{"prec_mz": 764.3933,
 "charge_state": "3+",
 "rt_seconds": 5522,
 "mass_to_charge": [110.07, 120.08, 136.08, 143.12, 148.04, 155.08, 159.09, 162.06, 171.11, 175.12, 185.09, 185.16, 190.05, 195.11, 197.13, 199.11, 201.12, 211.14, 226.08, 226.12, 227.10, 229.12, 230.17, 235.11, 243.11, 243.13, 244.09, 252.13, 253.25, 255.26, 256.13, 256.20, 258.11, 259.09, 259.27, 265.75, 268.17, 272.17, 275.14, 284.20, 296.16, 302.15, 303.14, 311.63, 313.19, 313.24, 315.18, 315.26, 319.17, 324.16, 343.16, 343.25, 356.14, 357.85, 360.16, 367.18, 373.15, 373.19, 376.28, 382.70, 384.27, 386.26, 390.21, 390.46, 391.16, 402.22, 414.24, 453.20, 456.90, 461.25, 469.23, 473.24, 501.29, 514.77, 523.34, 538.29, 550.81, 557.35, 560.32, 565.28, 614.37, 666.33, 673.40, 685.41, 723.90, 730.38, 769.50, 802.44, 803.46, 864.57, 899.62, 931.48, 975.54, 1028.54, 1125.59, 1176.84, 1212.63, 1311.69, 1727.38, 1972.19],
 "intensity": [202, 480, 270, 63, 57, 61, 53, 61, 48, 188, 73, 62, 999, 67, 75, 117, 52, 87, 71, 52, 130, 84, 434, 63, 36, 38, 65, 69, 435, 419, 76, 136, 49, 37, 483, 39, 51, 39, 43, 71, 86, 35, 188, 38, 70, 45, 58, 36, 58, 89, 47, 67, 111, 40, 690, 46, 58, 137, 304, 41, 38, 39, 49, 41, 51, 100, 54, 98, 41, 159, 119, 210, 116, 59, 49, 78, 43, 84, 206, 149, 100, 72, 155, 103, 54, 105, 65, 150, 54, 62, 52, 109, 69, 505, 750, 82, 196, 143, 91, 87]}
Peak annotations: 190.05 = b1, 1125.59 = y11, 360.16 = b3, 1028.54 = y10, 120.08 = immonium F, 473.24 = b4, 560.32 = y6, 1212.63 = y12, 175.12 = y1, 303.14 = b2, 461.25 = y5, 673.40 = y7, 802.44 = y8, 1311.69 = y13, 373.19 = y4-NH3, 227.10 = internal-PE, 469.23 = internal-PEEL, 199.11 = internal-PE-CO, 356.14 = internal-PEE, 931.48 = y9, 730.38 = b7-CH4SO, 453.20 = internal-PPEE, 324.16 = internal-PPE, 296.16 = b3-CH4SO, 185.09 = internal-SP, 284.20 = internal-LGI, 195.11 = internal-PP, 235.11 = internal-FS, 143.12 = internal-LG-CO, 162.06 = a1, 514.77 = y10++, 319.17 = y3, 390.21 = y4, 171.11 = internal-LG, 275.14 = a2, 243.13 = internal-EL, 259.09 = internal-EE, 302.15 = y3-NH3
Match: (+42.01)-M(+15.99)LGIFSSSVVSPPEELVAAGSR
Confidence in the match: high
Elemental formula: C100H163N25O34S
Share of listed intensity explained: 53%
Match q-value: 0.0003
Precursor neutral mass: 2290.158 Da

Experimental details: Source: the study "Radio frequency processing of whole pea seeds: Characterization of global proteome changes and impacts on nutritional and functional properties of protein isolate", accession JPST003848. Derived from Lathyrus oleraceus subsp. oleraceus. Protease used: trypsin. Acquisition was done on Q Exactive.